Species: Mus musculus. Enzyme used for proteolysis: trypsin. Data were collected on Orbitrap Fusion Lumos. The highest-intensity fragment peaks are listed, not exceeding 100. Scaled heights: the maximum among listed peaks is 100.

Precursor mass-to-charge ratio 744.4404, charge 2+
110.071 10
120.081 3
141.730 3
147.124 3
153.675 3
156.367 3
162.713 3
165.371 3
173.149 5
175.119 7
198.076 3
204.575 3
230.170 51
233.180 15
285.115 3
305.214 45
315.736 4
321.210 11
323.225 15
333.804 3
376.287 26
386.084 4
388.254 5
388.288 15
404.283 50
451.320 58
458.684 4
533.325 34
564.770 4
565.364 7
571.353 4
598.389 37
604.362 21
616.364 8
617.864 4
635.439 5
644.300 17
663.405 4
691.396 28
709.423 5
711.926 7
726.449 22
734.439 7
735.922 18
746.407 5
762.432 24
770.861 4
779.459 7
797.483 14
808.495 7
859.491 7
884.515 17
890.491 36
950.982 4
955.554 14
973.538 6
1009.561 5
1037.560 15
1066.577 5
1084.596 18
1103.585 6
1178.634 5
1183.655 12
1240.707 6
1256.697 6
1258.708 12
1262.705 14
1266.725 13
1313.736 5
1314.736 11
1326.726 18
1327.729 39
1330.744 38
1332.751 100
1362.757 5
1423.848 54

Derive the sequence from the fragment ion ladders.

A precursor at m/z 744.4404 with charge 2+ means a neutral mass of 1486.866 Da.

Reading the y ions from the C-terminus, with water plus a proton (19.018) as the start:
y1 451.320: +432.302 = K(+304.21)
y2 598.389: +147.069 = F
y3 726.449: +128.060 = Q
y4 797.483: +71.034 = A
y5 884.515: +87.032 = S
y6 955.554: +71.039 = A
y7 1084.596: +129.042 = E
Last y ion to MH+: 403.28 = V with the terminal +304.21

b series from the N-terminal end, starting value H+ (1.007):
b1 404.283: +403.276 = V with the terminal +304.21
b2 533.325: +129.042 = E
b3 604.362: +71.037 = A
b4 691.396: +87.034 = S
b5 762.432: +71.036 = A
b6 890.491: +128.059 = Q
b7 1037.560: +147.069 = F
(MH+ - H2O) less the final b ion: 432.30 = K(+304.21)

The match is the peptide [+304.2071]-VEASAQFK[+304.2071]. Its calculated mass is 1486.864 Da.

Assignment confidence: almost certain, 99%
Peaks accounted for:
451.32  y1
598.39  y2
726.45  y3
797.48  y4
884.52  y5
955.55  y6
1084.60  y7
404.28  b1
533.33  b2
604.36  b3
691.40  b4
762.43  b5
890.49  b6
1037.56  b7
709.42  y3-NH3
1066.58  y7-H2O
376.29  a1
734.44  a5
1009.56  a7
735.92  parent-NH3++
120.08  imm. F
305.21  intact tag